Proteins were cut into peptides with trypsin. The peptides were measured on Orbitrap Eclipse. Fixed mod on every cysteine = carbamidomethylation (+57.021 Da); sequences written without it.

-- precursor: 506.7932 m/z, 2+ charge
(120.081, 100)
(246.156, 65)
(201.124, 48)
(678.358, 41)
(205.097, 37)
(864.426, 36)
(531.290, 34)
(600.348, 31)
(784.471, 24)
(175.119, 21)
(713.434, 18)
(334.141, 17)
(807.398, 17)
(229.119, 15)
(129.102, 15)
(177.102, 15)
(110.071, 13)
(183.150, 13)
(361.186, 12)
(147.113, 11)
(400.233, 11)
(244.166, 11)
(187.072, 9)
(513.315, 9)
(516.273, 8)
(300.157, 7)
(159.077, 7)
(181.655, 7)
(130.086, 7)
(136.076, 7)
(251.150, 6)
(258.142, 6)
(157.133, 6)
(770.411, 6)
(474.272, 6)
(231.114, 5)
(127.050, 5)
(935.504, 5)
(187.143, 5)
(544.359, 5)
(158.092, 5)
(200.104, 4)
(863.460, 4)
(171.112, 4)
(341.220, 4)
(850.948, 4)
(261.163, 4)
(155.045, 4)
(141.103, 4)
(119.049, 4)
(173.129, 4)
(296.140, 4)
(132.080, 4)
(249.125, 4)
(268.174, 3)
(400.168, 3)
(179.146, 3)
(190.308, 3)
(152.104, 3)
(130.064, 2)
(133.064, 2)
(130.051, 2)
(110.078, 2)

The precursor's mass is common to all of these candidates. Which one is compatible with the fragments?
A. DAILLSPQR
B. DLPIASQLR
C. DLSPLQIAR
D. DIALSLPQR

Answer D: DIALSLPQR. b and y ions that find a matching peak: 6 for A, 3 for B, 4 for C and 8 for D.

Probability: 99%
Fragment annotation: 158.092 = y(1)-NH3, 175.119 = y(1), 201.124 = a(2), 229.119 = b(2), 300.157 = b(3), 400.233 = y(3), 513.315 = y(4), 600.348 = y(5), 713.434 = y(6), 784.471 = y(7)
Probable co-eluting peptide: FGEFGLDAR (2+, m/z 506.25): 205.097 = b(2), 246.156 = y(2), 334.141 = b(3), 361.186 = y(3), 474.272 = y(4), 531.290 = y(5), 678.358 = y(6), 807.398 = y(7), 864.426 = y(8)